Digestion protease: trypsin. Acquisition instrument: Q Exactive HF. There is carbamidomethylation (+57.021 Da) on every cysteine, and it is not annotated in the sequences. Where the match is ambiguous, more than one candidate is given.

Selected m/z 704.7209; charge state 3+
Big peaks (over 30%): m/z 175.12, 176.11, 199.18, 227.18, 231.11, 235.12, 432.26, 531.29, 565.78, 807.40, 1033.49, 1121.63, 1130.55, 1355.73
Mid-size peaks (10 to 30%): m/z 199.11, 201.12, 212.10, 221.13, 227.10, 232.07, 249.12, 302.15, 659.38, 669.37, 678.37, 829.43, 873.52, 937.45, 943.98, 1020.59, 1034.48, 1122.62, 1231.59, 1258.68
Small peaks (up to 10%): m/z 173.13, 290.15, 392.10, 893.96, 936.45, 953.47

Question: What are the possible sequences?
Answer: {"LIVEGSASPHTFTLKPSTAR": "99%"}

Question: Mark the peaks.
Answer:
  199.18 a2
  531.29 y5
  227.18 b2
  231.11 int(TF-H2O)
  175.12 y1
  1121.63 y10
  235.12 int(PH)
  1355.73 y12
  873.52 y8
  1020.59 y9
  678.37 y12++
  829.43 y16++
  659.38 y6
  221.13 int(TF-CO)
  669.37 y12-H2O++
  1258.68 y11
  249.12 int(TF)
  893.96 y17++

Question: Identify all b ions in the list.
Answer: b2.